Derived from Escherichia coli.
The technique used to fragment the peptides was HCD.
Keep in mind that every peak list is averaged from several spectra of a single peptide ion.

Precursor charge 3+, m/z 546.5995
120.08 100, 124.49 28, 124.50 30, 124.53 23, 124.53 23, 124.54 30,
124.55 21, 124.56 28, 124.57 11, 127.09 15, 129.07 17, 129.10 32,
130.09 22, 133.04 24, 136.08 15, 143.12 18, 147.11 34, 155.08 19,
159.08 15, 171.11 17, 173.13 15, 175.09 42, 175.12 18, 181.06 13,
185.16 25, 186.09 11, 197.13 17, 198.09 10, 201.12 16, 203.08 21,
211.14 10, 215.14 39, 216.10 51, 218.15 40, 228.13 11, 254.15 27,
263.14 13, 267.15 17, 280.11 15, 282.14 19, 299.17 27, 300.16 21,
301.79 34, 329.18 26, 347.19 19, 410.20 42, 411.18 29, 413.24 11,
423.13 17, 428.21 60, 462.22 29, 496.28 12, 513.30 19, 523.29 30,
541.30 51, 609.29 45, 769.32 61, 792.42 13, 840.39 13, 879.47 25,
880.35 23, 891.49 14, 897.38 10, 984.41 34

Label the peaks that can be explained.
147.11 -> y1 +K | 218.15 -> y2 +A | 347.19 -> y3 +E | 462.22 -> y4 +D | 609.29 -> y5 +F | 769.32 -> y6 +C(+57.02) | 897.38 -> y7 +Q | 984.41 -> y8 +S | 186.09 -> b2 +QG | 299.17 -> b3 +L | 428.21 -> b4 +E | 541.30 -> b5 +I | 129.10 -> y1-H2O | 130.09 -> y1-NH3 | 201.12 -> y2-NH3 | 329.18 -> y3-H2O | 880.35 -> y7-NH3 | 282.14 -> b3-NH3 | 410.20 -> b4-H2O | 411.18 -> b4-NH3 | 523.29 -> b5-H2O | 513.30 -> a5 | 143.12 -> int. GL-CO | 171.11 -> int. GL | 198.09 -> int. SQ-H2O | 216.10 -> int. SQ | 300.16 -> int. GLE | 413.24 -> int. GLEI | 423.13 -> int. C(+57.02)FD | 120.08 -> Imm-F | 133.04 -> Imm-C(cam)

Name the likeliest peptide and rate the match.
QGLEIISQC(+57.02)FDEAK
Confidence in the match: secure

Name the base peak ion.
m/z 120.08: Imm-F, the immonium ion of phenylalanine.